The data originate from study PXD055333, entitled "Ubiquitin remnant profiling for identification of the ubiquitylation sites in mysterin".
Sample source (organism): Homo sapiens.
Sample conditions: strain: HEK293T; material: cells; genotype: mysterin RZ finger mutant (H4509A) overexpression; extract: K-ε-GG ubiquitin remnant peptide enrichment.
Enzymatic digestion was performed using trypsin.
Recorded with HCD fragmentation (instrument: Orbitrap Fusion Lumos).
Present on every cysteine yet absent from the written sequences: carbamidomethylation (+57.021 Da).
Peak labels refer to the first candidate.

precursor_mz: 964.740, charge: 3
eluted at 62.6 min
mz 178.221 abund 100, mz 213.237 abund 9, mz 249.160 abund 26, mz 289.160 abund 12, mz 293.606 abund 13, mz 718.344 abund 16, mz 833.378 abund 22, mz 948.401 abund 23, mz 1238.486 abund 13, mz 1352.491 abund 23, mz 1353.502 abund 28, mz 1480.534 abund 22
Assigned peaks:
y3 +GGR 289.160
y8 718.344
y9 +D 833.378
y10 +D 948.401
y13 +DCE 1352.491
y14 +Q 1480.534
a2 249.160
y13 isotope 1353.502
Leading candidate: IYCEDK[GG]QTFLQDCEDDGETAAGGR
Chance of being right: 0.90
PTMs: a diglycine remnant of ubiquitin on K6
Elemental formula: C117H178N34O48S2
Share of listed intensity explained: 56%
Species: Homo sapiens